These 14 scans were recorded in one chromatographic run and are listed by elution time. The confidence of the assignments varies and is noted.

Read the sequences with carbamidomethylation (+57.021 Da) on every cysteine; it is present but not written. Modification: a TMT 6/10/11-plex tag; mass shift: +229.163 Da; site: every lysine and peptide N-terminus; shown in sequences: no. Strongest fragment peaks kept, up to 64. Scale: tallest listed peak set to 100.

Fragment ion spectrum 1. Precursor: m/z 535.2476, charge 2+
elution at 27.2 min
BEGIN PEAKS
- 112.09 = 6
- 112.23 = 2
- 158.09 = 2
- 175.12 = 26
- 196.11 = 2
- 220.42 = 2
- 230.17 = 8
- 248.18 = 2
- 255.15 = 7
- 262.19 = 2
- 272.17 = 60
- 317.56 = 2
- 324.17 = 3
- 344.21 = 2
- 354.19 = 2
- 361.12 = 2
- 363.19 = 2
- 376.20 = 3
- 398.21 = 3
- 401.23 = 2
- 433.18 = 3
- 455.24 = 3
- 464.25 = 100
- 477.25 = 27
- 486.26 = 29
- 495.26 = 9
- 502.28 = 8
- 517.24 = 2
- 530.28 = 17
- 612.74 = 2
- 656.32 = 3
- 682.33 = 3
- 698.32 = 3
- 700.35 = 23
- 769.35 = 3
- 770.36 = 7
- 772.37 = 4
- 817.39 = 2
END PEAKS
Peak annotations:
- y1, 175.12
- y2, 272.17
- b1, 344.21
- b2, 401.23
- b3, 530.28
- y1-NH3, 158.09
- y2-NH3, 255.15
- b5-H3PO4, 700.35
- a3, 502.28
- p-H3PO4++, 486.26
- immonium R-NH3, 112.09
- intact tag, 230.17
Candidate sequences:
- NGETS(+79.97)PR | 0.98

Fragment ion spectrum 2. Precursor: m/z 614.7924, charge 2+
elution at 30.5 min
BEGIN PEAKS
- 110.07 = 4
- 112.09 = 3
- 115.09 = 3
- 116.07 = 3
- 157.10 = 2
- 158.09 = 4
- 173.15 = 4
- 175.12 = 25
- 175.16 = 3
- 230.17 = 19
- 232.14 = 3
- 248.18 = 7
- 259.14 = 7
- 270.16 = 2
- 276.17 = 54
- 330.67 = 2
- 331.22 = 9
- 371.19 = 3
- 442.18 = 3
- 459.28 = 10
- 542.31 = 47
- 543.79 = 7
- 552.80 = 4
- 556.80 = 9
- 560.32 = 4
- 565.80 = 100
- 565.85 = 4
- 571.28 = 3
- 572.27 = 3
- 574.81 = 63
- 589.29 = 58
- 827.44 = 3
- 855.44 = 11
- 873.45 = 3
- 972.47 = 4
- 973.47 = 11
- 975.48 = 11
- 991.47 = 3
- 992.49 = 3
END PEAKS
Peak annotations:
- y1, 175.12
- y2, 276.17
- y5, 589.29
- b1, 331.22
- b2, 459.28
- y1-NH3, 158.09
- y2-NH3, 259.14
- y5-H2O, 571.28
- y5-NH3, 572.27
- b3-H3PO4, 542.31
- b6-H3PO4, 855.44
- p-H3PO4++, 565.80
- immonium R-NH3, 112.09
- intact tag, 230.17
Candidate sequences:
- TQT(+79.97)PSETR | 0.99

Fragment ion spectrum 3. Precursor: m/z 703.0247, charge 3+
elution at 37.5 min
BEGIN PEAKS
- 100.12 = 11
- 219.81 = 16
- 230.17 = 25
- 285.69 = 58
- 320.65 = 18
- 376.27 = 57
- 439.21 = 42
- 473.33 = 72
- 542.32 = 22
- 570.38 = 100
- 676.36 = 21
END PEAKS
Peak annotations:
- y1, 376.27
- y2, 473.33
- y3, 570.38
- y3++, 285.69
- b3++, 320.65
- b3-H3PO4, 542.32
- b6-H2O++, 439.21
- intact tag, 230.17
Candidate sequences:
- SRS(+79.97)PGTPAGEGSGSPPK | 0.50
- SRSPGTPAGEGSGS(+79.97)PPK | 0.15
- S(+79.97)RSPGTPAGEGSGSPPK | 0.15
- SRSPGT(+79.97)PAGEGSGSPPK | 0.05
The doubt is over which residue is modified.

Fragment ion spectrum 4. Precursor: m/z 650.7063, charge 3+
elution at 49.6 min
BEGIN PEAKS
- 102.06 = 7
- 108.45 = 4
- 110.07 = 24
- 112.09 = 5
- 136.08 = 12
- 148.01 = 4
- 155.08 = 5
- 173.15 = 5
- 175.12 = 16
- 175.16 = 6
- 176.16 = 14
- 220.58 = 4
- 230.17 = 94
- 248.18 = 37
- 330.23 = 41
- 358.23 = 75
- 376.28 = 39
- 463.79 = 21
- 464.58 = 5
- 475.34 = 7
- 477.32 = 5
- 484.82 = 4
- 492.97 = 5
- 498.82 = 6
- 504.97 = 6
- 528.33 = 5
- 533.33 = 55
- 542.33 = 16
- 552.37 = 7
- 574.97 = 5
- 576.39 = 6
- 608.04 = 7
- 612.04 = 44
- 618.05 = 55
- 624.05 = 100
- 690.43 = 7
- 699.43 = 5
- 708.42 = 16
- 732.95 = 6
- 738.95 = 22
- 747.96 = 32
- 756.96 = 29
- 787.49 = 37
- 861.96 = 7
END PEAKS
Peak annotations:
- y1, 376.28
- y2, 475.34
- y3, 576.39
- y4, 690.43
- y5, 787.49
- b1, 358.23
- b5++, 498.82
- y9-H3PO4++, 699.43
- y10-H3PO4++, 747.96
- b6-H3PO4++, 533.33
- a1, 330.23
- p-H3PO4+++, 618.05
- internal-PPK, 552.37
- intact tag, 230.17
Candidate sequences:
- QPPKSS(+79.97)PNTVK | 0.95

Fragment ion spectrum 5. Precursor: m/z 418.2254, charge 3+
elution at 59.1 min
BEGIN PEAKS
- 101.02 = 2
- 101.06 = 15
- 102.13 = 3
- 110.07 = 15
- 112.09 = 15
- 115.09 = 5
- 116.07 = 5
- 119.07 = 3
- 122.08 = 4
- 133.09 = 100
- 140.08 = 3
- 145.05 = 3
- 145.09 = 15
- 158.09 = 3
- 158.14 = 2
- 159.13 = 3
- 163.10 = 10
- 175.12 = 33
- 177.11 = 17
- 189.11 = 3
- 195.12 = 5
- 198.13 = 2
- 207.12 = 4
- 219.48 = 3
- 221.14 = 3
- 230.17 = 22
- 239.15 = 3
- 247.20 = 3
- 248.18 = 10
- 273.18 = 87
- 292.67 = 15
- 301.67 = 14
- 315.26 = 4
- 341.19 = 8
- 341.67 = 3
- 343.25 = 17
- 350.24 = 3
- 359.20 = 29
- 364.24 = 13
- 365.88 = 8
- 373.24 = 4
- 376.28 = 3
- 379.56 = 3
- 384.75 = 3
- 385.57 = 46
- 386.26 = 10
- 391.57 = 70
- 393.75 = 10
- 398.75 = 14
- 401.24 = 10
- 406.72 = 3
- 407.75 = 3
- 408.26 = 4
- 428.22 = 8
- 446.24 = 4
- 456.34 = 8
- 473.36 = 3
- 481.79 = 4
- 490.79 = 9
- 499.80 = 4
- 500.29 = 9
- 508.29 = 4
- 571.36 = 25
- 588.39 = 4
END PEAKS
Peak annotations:
- y1, 175.12
- y3, 359.20
- b1, 343.25
- b2, 456.34
- b3, 571.36
- b4++, 364.24
- y1-NH3, 158.09
- y3-H2O, 341.19
- y4-H3PO4, 428.22
- y5-H3PO4++, 292.67
- y7-H3PO4++, 406.72
- b5-H3PO4++, 398.75
- b7-H3PO4++, 490.79
- a1, 315.26
- p-H3PO4+++, 385.57
- immonium R-NH3, 112.09
- intact tag, 230.17
Candidate sequences:
- LLDRS(+79.97)PSR | 0.95

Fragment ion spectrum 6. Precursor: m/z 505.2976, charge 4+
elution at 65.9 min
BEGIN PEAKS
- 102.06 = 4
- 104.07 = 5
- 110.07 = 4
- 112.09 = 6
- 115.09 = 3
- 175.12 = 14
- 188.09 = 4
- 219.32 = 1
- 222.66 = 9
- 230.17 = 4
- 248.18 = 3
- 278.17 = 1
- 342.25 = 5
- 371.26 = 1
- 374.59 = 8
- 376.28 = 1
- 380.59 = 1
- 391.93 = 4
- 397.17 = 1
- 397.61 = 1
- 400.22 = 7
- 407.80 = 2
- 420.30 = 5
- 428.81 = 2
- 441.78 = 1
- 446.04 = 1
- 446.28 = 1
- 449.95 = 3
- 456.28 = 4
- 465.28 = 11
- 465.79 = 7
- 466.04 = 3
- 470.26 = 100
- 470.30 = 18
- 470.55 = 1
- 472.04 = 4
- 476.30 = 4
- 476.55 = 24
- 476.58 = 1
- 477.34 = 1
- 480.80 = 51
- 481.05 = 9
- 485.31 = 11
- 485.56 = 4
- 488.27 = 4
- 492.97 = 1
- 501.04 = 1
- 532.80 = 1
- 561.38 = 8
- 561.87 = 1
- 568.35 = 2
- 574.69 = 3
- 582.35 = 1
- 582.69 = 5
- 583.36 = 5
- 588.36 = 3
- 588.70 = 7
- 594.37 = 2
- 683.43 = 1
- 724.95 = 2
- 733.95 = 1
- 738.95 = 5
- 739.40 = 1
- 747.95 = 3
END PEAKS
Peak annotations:
- y1, 175.12
- y3++, 222.66
- y6++, 400.22
- b3++, 428.81
- b4++, 477.34
- y4-H2O++, 278.17
- y9-H3PO4++, 532.80
- b3-NH3++, 420.30
- b6-H3PO4++, 561.38
- b9-H3PO4++, 738.95
- p-H3PO4++++, 480.80
- p-NH3++++, 501.04
- immonium E, 102.06
- immonium R-NH3, 112.09
- intact tag, 230.17
- p-H3PO4++++ M+1, 481.05
Candidate sequences:
- KLRPVS(+79.97)PEEIRR | 0.90

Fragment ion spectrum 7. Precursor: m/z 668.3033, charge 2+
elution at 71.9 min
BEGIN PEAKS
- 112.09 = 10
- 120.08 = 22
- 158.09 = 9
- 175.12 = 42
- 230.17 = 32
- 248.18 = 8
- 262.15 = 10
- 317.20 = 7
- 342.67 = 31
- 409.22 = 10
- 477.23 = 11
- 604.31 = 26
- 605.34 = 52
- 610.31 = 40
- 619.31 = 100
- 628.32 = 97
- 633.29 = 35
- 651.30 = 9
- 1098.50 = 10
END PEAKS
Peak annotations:
- y1, 175.12
- y2, 262.15
- y3, 409.22
- y5, 605.34
- b1, 317.20
- b2, 477.23
- y1-NH3, 158.09
- b4-H3PO4, 633.29
- p-H3PO4++, 619.31
- immonium R-NH3, 112.09
- immonium F, 120.08
- intact tag, 230.17
Candidate sequences:
- SCSS(+79.97)PVFSR | 0.85
- SCS(+79.97)SPVFSR | 0.10
The doubt is over which residue is modified.

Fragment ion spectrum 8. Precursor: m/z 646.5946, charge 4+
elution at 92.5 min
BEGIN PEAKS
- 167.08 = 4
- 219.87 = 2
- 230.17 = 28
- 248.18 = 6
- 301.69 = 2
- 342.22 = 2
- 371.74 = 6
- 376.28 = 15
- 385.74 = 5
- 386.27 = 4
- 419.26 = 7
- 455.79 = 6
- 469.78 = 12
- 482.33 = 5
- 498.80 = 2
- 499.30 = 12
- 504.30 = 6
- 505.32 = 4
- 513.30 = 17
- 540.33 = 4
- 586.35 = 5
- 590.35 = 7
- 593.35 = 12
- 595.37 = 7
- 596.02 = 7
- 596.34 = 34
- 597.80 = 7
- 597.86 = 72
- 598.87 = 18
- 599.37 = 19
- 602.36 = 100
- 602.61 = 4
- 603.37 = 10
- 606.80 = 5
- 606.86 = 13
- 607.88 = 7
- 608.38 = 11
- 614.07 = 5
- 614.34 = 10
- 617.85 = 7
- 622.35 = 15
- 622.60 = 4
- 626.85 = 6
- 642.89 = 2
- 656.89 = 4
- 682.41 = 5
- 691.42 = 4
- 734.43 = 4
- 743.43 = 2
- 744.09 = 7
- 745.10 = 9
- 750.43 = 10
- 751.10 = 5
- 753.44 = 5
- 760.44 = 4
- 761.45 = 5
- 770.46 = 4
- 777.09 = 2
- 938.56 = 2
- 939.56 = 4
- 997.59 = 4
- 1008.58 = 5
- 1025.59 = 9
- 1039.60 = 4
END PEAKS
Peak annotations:
- y1, 376.28
- y2, 505.32
- y3++, 301.69
- b1, 386.27
- b4++, 342.22
- b5, 770.46
- b5++, 385.74
- b7, 938.56
- b7++, 469.78
- b8, 1025.59
- b8++, 513.30
- y7-H3PO4++, 598.87
- b2-NH3, 482.33
- b5-NH3, 753.44
- b8-H2O++, 504.30
- b10-H3PO4++, 596.34
- a8, 997.59
- intact tag, 230.17
- y7-H3PO4++ M+1, 599.37
Candidate sequences:
- RLPSSPASPS(+79.97)PKGT(+79.97)PEK | 0.90
- RLPSSPAS(+79.97)PS(+79.97)PKGTPEK | 0.05
The doubt is over which residue is modified.

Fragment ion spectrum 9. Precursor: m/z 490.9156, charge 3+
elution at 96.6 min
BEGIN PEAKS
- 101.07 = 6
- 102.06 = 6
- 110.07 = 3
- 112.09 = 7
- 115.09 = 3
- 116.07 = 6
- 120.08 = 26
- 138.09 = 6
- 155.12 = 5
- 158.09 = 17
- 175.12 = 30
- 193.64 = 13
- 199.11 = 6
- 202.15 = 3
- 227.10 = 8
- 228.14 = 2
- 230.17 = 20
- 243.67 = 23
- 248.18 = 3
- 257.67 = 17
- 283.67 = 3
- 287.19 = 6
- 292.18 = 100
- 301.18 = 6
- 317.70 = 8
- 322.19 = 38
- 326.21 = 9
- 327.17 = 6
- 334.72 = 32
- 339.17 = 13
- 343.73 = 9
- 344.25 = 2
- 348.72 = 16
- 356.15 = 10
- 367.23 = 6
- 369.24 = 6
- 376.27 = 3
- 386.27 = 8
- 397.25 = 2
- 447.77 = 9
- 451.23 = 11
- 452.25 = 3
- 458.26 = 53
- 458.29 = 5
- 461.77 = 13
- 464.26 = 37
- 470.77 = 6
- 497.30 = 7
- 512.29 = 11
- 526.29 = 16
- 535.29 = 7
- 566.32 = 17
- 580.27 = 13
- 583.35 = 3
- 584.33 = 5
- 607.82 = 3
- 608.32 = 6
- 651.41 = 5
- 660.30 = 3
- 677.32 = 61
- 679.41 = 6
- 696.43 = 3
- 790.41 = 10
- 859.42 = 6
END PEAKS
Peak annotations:
- y1, 175.12
- y2, 322.19
- y3, 451.23
- y4, 580.27
- y5, 677.32
- y5++, 339.17
- y6, 790.41
- b1, 386.27
- b1++, 193.64
- b2++, 257.67
- y1-NH3, 158.09
- y5-NH3, 660.30
- y7-H3PO4, 859.42
- b2-NH3, 497.30
- b3-H3PO4, 583.35
- b3-H3PO4++, 292.18
- b4-H3PO4, 696.43
- b4-H3PO4++, 348.72
- b5-H3PO4++, 397.25
- b6-H3PO4++, 461.77
- b7-H3PO4++, 526.29
- p-H3PO4+++, 458.26
- internal-PE-CO, 199.11
- internal-PE, 227.10
- internal-PEE, 356.15
- immonium Q, 101.07
- immonium E, 102.06
- immonium R-NH3, 112.09
- immonium F, 120.08
- intact tag, 230.17
Candidate sequences:
- RQS(+79.97)IPEEFR | 0.99

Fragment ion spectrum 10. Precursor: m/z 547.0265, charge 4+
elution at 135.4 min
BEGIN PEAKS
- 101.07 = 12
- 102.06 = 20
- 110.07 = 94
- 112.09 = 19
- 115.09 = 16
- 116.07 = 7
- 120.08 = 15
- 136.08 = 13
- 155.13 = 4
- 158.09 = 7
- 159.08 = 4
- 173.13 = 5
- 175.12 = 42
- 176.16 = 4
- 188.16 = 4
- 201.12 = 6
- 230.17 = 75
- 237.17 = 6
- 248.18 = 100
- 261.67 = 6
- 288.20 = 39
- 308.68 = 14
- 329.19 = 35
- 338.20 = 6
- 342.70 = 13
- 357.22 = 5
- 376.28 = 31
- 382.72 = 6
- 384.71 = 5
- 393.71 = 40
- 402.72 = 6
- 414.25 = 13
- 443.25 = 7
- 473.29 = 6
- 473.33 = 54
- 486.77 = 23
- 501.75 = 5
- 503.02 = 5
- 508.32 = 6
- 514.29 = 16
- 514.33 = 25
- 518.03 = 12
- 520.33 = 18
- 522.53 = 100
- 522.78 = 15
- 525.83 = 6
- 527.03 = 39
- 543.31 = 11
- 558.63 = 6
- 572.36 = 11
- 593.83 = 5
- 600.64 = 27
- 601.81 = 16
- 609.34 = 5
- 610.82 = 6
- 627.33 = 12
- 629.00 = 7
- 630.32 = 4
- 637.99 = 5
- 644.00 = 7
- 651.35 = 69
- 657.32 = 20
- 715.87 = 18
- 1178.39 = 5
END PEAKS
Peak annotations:
- y1, 175.12
- y2, 288.20
- b5++, 443.25
- b6++, 486.77
- b7++, 543.31
- b8++, 593.83
- b9++, 651.35
- b10++, 715.87
- b12+++, 558.63
- y1-NH3, 158.09
- y3-H3PO4, 357.22
- y4-H3PO4, 414.25
- y6-H3PO4++, 329.19
- y7-H3PO4++, 393.71
- y9-H3PO4++, 501.75
- y11-H3PO4++, 601.81
- b3-NH3, 627.33
- p-H3PO4++++, 522.53
- immonium Q, 101.07
- immonium E, 102.06
- immonium R-NH3, 112.09
- intact tag, 230.17
- p-H3PO4++++ M+1, 522.78
Candidate sequences:
- EREIQSITDESRGS(+79.97)IR | 0.98

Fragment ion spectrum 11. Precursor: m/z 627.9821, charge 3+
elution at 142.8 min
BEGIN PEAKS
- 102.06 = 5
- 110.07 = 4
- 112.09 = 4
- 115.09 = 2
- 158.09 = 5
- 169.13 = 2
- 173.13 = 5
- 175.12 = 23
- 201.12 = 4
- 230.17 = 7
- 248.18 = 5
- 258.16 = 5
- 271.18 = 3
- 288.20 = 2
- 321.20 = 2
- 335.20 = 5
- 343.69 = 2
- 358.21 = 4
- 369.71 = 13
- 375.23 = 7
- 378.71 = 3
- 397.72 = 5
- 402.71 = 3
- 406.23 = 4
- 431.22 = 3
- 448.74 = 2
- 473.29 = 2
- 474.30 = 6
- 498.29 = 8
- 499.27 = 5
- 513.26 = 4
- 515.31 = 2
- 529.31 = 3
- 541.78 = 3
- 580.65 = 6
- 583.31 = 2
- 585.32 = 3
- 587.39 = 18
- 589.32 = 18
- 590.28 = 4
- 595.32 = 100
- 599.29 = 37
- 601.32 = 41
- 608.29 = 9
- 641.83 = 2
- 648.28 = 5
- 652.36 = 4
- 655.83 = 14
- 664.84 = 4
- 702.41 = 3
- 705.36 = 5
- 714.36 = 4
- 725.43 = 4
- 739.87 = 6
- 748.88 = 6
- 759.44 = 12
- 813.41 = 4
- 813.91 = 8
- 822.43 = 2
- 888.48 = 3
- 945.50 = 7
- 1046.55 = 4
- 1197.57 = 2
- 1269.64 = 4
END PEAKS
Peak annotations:
- y1, 175.12
- y2, 288.20
- y3, 375.23
- y4, 474.30
- y5, 587.39
- y6, 702.41
- y7, 759.44
- y8, 888.48
- y9, 945.50
- y10, 1046.55
- b2, 515.31
- b2++, 258.16
- b4++, 335.20
- b10++, 648.28
- y1-NH3, 158.09
- y2-NH3, 271.18
- y3-NH3, 358.21
- y13-H3PO4, 1269.64
- b2-NH3, 498.29
- b4-NH3, 652.36
- b5-H3PO4++, 369.71
- b7-H3PO4++, 448.74
- b8-H3PO4++, 513.26
- b9-H3PO4++, 541.78
- b10-H3PO4, 1197.57
- b10-H3PO4++, 599.29
- b11-H3PO4++, 655.83
- b12-H3PO4++, 705.36
- b13-H3PO4++, 748.88
- p-H3PO4+++, 595.32
- internal-SL-CO, 173.13
- internal-SL, 201.12
- immonium E, 102.06
- immonium R-NH3, 112.09
- intact tag, 230.17
Candidate sequences:
- ERPGS(+79.97)TGEGDLVSLR | 0.98

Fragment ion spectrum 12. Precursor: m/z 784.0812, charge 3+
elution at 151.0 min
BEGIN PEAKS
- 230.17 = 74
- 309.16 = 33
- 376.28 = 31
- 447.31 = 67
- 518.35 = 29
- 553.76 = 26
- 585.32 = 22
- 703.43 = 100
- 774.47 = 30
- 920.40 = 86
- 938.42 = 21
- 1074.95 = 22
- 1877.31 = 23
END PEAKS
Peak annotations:
- y1, 376.28
- y2, 447.31
- y3, 518.35
- y5, 703.43
- y6, 774.47
- b7, 938.42
- b4-H3PO4, 585.32
- b7-H2O, 920.40
- intact tag, 230.17
Candidate sequences:
- QSS(+79.97)APASPAASAAGLAGQAAK | 0.55
- QS(+79.97)SAPASPAASAAGLAGQAAK | 0.30
- QSSAPAS(+79.97)PAASAAGLAGQAAK | 0.05
The doubt is over which residue is modified.

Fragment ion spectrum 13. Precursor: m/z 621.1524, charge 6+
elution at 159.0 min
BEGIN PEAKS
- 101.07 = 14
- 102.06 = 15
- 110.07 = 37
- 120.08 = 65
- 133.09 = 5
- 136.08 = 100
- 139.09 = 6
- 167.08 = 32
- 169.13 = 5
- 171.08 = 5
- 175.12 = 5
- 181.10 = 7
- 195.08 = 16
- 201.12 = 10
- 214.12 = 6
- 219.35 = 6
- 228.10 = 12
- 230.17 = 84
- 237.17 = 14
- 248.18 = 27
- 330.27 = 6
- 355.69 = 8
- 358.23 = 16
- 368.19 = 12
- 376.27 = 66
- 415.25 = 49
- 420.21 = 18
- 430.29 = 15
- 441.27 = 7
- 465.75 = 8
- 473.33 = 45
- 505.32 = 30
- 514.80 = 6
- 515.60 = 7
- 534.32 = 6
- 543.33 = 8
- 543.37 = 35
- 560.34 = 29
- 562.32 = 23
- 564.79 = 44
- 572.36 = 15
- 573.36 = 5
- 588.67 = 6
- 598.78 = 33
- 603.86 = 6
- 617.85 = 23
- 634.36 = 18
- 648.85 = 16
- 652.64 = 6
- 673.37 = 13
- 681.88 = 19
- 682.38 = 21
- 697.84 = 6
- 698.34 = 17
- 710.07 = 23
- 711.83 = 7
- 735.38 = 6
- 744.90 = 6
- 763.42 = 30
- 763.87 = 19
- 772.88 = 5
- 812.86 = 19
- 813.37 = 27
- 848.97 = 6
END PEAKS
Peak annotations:
- y1, 376.27
- y2, 505.32
- y3, 634.36
- y5++, 560.34
- y6++, 617.85
- y7++, 681.88
- y8++, 763.42
- b1, 358.23
- b2, 415.25
- b3, 562.32
- b6++, 465.75
- b10++, 711.83
- b12++, 812.86
- y7-NH3++, 673.37
- b8-H3PO4++, 564.79
- b12-H3PO4++, 763.87
- a3, 534.32
- immonium Q, 101.07
- immonium E, 102.06
- immonium F, 120.08
- immonium Y, 136.08
- intact tag, 230.17
- y7++ M+1, 682.38
- b12++ M+1, 813.37
Candidate sequences:
- QGFPDRES(+79.97)PVSDLTSTGLYQDKQEEK | 0.98

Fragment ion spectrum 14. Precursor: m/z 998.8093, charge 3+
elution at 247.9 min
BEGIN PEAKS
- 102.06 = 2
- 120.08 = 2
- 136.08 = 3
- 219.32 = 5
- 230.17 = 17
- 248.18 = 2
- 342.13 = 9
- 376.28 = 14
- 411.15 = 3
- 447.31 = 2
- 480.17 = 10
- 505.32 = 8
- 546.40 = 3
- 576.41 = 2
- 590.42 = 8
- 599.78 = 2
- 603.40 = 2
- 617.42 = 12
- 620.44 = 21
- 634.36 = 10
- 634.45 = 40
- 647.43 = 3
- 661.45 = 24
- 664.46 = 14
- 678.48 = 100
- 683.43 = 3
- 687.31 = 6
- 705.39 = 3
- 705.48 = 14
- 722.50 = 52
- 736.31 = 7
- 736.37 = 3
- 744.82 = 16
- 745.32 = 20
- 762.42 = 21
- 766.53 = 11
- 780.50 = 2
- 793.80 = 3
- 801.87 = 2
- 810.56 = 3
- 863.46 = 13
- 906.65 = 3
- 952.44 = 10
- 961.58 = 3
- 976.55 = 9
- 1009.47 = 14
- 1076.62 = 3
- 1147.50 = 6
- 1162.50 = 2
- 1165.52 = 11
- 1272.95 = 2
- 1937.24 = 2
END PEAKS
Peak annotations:
- y1, 376.28
- y2, 505.32
- y3, 634.36
- y4, 705.39
- y5, 762.42
- y6, 863.46
- y7, 976.55
- b4, 736.37
- b6, 952.44
- b7, 1009.47
- b9-H3PO4, 1165.52
- internal-PED, 342.13
- immonium E, 102.06
- immonium Y, 136.08
- intact tag, 230.17
Candidate sequences:
- YVEDTDGSS(+79.97)PEDLMAVLTGAEEK | 0.75
- YVEDTDGS(+79.97)SPEDLMAVLTGAEEK | 0.15
The doubt is over which residue is modified.

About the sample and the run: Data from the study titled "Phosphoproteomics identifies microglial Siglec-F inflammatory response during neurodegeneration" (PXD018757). The sample derives from Mus musculus. Recorded for this sample: method: TMT labelled, phosphopeptide enrichment, LC-MS/MS. Digestion was done with trypsin. These are HCD spectra.